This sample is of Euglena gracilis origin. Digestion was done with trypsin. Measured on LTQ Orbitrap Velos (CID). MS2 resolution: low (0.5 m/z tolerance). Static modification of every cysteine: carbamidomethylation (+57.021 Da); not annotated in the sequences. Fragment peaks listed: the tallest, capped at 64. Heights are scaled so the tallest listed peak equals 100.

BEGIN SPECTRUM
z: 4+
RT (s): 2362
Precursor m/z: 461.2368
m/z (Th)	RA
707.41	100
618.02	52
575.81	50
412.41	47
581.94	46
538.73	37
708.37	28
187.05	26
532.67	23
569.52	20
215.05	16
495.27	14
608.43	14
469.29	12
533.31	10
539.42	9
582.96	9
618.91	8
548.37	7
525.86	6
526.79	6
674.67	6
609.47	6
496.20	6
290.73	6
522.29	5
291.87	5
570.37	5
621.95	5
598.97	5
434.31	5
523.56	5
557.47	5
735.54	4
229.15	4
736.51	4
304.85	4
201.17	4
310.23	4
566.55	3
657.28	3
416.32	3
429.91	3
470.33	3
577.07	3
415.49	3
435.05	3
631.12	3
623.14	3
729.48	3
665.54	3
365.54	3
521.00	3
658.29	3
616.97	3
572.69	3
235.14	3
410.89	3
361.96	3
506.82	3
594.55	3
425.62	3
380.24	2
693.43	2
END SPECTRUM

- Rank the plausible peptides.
  VEEHLPSGYTFLGHQK
ID confidence: 0.99

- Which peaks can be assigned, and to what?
  201.17 [a2+]; 229.15 [b2+]; 412.41 [y3+]; 469.29 [y4+]; 470.33 [y4+ 13C]; 495.27 [b4+]; 496.20 [b4+ 13C]; 538.73 [y14+++]; 569.52 [y10++]; 581.94 [y15+++]; 608.43 [b5+]; 609.47 [b5+ 13C]; 618.02 [y11++]; 729.48 [y6+]